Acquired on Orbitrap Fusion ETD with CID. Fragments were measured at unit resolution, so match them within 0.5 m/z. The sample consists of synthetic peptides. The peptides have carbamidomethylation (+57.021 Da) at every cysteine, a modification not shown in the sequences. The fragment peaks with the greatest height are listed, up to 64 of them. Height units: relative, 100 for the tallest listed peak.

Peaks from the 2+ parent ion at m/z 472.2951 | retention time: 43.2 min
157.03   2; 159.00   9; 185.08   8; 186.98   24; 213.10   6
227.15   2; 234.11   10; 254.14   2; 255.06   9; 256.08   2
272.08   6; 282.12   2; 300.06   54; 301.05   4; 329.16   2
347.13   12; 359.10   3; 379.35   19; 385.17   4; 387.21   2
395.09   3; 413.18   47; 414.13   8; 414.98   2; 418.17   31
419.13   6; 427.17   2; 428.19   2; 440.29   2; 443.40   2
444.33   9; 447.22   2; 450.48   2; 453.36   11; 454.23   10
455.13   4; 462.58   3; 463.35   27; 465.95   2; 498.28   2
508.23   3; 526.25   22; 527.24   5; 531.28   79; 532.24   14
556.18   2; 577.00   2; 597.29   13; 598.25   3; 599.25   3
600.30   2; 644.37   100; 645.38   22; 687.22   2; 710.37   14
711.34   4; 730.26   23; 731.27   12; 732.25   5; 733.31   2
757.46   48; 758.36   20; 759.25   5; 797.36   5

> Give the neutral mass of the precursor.
942.576 Da; that is (m/z − 1.00728) times 2.

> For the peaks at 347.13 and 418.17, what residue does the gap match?
The difference is 71.04, which corresponds to alanine (A), residue mass 71.04.

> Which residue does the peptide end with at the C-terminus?
Lysine, i.e. K.

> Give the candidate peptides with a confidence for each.
* DALLLAISK (99%)

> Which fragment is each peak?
[(644.37, "y6"), (531.28, "y5"), (300.06, "b3"), (757.46, "y7"), (413.18, "b4"), (418.17, "y4"), (463.35, "p-H2O++"), (186.98, "b2"), (526.25, "b5"), (645.38, "y6 isotope"), (758.36, "y7 isotope"), (379.35, "y7++"), (710.37, "b7"), (532.24, "y5 isotope"), (597.29, "b6"), (347.13, "y3"), (234.11, "y2"), (159.00, "a2"), (414.13, "b4 isotope"), (272.08, "a3"), (419.13, "y4 isotope"), (797.36, "b8"), (527.24, "b5 isotope"), (385.17, "a4"), (711.34, "b7 isotope"), (395.09, "b4-H2O"), (598.25, "b6 isotope"), (508.23, "b5-H2O"), (498.28, "a5"), (282.12, "b3-H2O")]

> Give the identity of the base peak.
Identity of m/z 644.37: y6 - the last 6 residues (LLAISK), charge 1+.

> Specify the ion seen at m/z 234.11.
For m/z 234.11, the assignment is y2: the last 2 residues (SK), charge 1+.